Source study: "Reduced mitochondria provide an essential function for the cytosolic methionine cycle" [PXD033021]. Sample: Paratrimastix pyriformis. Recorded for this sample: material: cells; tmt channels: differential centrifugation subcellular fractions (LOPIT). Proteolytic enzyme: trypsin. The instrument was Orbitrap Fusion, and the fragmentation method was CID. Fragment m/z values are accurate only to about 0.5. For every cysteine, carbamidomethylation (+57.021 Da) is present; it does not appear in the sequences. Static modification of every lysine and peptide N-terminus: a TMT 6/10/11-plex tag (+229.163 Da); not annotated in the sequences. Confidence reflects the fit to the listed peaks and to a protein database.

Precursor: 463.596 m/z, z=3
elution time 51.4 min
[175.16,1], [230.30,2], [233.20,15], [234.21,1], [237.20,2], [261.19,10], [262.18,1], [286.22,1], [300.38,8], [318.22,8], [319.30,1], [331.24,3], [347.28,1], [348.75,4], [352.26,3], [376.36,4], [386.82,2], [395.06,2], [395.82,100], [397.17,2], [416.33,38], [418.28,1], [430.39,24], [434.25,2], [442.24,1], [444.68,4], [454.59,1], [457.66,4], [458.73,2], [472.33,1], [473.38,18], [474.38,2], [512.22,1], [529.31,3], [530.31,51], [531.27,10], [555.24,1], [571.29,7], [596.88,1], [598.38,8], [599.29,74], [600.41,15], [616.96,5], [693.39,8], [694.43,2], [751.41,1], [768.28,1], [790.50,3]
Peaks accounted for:
376.36,y1 +K
473.38,y2 +P
237.20,y2^2+
530.31,y3 +G
693.39,y4 +Y
790.50,y5 +P
395.82,y5^2+
331.24,b1 +T
599.29,b3 +MH
300.38,b3^2+
348.75,b4^2+ +P
430.39,b5^2+ +Y
434.25,a2
571.29,a3
457.66,prec-H2O^3+
474.38,y2 iso1
531.27,y3 iso1
600.41,b3 iso1
694.43,y4 iso1
Peptide call: TMHPYGPK
ID confidence: near certain
Lower-ranked matches: none close
Modified residues: only the fixed ones; Molecular formula: C58[13C]8H103N13[15N]2O15S; Calculated mass: 1387.7688 Da; Explained intensity: 74%; Backbone bonds with an ion: 6 of 7; Neutral mass: 1387.766 Da; Stretches of unproven order: M2-H3